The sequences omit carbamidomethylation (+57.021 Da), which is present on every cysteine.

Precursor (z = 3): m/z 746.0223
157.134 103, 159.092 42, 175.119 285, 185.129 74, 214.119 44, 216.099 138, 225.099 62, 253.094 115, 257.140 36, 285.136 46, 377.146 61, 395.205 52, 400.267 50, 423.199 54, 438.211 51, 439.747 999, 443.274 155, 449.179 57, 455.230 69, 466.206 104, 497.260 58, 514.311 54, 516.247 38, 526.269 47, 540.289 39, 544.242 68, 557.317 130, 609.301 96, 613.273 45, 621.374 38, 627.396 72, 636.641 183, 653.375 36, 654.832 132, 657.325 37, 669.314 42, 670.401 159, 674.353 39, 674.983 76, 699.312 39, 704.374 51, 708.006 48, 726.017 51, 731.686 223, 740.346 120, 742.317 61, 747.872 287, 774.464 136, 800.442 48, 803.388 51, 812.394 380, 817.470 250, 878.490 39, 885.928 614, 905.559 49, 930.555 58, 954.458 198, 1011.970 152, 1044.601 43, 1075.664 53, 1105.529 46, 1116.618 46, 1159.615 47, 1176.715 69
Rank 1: [Carbamyl]-AVDHFEWSVEDIRSFAER, fairly high, 85%
PTMs: carbamylation on the N-terminus | Elemental formula: C99H142N28O32 | Calculated monoisotopic mass: 2235.0345 Da | Error: +4.7 ppm | Matched intensity: 61% | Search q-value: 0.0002 | Protein match: Uncharacterized protein (NITINOP_1484, A0A0S4KVQ9) | Position in protein: 303-320 | Residues whose order the peaks leave open: S8-E10, I12-R13, S14-E17
Fragment ions: 439.747 y7^2+; 885.928 y14^2+; 812.394 y13^2+; 747.872 y12^2+; 175.119 y1; 954.458 y15^2+; 636.641 y15^3+; 1011.970 y16^2+; 654.832 y11^2+; 740.346 p-17^3+; 253.094 int(DH); 466.206 b4; 609.301 y5; 674.983 y16^3+; 225.099 int(DH-28); 742.317 b6; 497.260 y8^2+; 803.388 y13-18^2+; 438.211 a4; 708.006 y17^3+; 285.136 int(HF); 1105.529 y9-17; 613.273 b5; 214.119 b2; 159.092 immonium W; 878.490 y7; 257.140 int(HF-28)

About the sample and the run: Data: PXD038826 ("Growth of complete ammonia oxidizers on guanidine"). The analysed material came from Candidatus Nitrospira inopinata. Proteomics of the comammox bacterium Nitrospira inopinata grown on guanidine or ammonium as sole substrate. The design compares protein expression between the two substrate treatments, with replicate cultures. Proteins were proteolysed with trypsin. Recorded with HCD fragmentation (instrument: Q Exactive HF).